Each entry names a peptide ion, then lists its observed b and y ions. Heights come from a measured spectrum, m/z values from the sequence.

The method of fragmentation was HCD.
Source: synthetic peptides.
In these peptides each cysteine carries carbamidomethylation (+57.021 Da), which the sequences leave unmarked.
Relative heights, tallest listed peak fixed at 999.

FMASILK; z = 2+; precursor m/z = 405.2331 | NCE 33
147.113 705 y1
260.197 999 y2
279.116 200 b2
373.281 135 y3
460.313 229 y4
531.350 948 y5
662.391 428 y6

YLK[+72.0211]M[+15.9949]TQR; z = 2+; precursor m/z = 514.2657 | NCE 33
175.119 273 y1
277.155 138 b2
303.178 64 y2
376.192 243 y5(2+)
404.225 247 y3
432.734 194 y6(2+)
477.271 146 b3
551.261 501 y4
751.377 999 y5
864.461 218 y6

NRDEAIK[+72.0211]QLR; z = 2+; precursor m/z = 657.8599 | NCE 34
175.119 757 y1
271.151 297 b2
288.203 139 y2
386.178 323 b3
416.262 226 y3
450.233 160 b7(2+)
514.262 44 b8(2+)
515.221 305 b4
586.258 161 b5
600.838 136 y9(2+)
616.378 470 y4
699.342 604 b6
729.462 293 y5
800.499 615 y6
899.458 515 b7
929.541 590 y7
1027.517 486 b8
1044.568 999 y8
1140.601 293 b9

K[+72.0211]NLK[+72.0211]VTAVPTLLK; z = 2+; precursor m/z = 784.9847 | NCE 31
147.113 118 y1
260.197 151 y2
315.166 881 b2
373.281 66 y3
414.745 2 b6(2+)
428.250 833 b3
450.263 14 b7(2+)
474.329 32 y4
499.798 4 b8(2+)
548.324 5 b9(2+)
571.381 999 y5
627.905 14 y11(2+)
628.366 190 b4
655.390 2 b11(2+)
670.450 114 y6
684.927 1 y12(2+)
727.435 76 b5
741.487 117 y7
828.483 17 b6
842.535 527 y8
899.520 36 b7
941.603 517 y9
998.588 38 b8
1141.719 212 y10
1196.688 1 b10
1254.803 129 y11
1368.846 36 y12